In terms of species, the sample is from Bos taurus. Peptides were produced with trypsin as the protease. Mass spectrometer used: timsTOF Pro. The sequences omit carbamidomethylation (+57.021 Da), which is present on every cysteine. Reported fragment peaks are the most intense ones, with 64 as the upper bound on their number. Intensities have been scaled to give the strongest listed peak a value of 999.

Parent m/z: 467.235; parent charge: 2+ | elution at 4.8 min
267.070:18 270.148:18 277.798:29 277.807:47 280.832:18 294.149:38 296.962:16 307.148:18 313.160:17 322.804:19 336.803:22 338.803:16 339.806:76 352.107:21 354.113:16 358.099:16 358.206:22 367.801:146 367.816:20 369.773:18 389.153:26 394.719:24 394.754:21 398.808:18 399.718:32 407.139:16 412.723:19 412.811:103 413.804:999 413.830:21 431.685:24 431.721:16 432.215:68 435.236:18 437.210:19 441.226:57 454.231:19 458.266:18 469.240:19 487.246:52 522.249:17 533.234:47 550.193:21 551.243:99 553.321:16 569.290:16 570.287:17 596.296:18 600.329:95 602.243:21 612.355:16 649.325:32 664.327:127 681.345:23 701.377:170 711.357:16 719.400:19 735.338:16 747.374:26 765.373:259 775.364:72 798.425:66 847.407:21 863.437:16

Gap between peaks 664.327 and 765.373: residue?
The spacing comes out at 101.046. That corresponds to threonine (T), residue mass 101.048.

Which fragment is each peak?
294.149  y2
551.243  y4
664.327  y5
765.373  y6
431.721  y7++
270.148  b3
358.206  y3-CH4SO
487.246  y4-CH4SO
533.234  y4-H2O
600.329  y5-CH4SO
701.377  y6-CH4SO
747.374  y6-H2O
399.718  y7-CH4SO++
435.236  parent-CH4SO++

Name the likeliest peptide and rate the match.
APTIEQM[+15.9949]K, 99%

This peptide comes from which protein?
Mitogen-activated protein kinase 1 (MAPK1, P46196), residues 92 to 99.

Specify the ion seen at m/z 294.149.
The signal at m/z 294.149 is annotated y2: the last 2 residues (MK), charge 1+.

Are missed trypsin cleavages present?
No missed sites.

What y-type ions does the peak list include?
y2, y4, y5, y6 and y7.